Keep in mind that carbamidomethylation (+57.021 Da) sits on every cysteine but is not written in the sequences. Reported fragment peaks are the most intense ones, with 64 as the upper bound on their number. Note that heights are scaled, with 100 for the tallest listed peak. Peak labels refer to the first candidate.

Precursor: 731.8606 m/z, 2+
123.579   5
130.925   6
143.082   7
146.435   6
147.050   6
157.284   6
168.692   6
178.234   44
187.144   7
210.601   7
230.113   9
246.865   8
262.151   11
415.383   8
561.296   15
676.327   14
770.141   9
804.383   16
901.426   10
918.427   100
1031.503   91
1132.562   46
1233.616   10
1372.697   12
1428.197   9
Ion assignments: {"143.08": "b(2)", "230.11": "b(3)", "262.15": "y(2)", "561.30": "y(5)", "676.33": "y(6)", "804.38": "y(7)", "918.43": "y(8)", "1031.50": "y(9)", "1132.56": "y(10)", "1233.62": "y(11)"}
Peptide candidates: {"AASTTLNQDEAVSR": "99%"}
Mods: none; Precursor mass error: +0.5 ppm; Explained intensity: 68%; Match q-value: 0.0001; Protein: 97 kDa heat shock protein isoform X1 (LOC113508321, A0A7E5X348); Residues: 364-377; Taxon: Trichoplusia ni; Precursor neutral mass: 1461.707 Da; Order taken from the database: E10-V12, S13-R14

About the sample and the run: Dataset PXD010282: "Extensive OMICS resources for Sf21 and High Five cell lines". Organisms in this study: Spodoptera frugiperda and Trichoplusia ni. Sample details: strain: High Five; material: cells; extract: tryptic peptides, high pH reversed-phase prefractionated; method: MaxQuant Andromeda peak list, HCD FTMS. Digestion was done with trypsin. The peak lists were processed by MaxQuant, which moves fragments of known charge to their 1+ m/z.